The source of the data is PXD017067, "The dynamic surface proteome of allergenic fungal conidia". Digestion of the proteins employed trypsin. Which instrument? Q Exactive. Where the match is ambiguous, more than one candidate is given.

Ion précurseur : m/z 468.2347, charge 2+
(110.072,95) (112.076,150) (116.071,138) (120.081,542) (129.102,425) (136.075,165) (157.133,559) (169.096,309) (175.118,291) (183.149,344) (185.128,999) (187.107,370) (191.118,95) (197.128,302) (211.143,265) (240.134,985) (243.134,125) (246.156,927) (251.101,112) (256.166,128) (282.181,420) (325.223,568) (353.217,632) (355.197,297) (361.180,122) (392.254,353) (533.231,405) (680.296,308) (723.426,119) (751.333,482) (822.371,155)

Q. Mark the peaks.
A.
  175.118 y1 +R
  246.156 y2 +A
  361.180 y3 +D
  533.231 y5 +GD
  680.296 y6 +F
  751.333 y7 +A
  822.371 y8 +A
  185.128 b2 +LA
  256.166 b3 +A
  157.133 a2
  120.081 immonium F

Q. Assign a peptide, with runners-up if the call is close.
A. LAAFGDDAR (0.99)

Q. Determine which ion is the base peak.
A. m/z 185.128 is identified as b2, representing the first 2 residues (LA), charge 1+.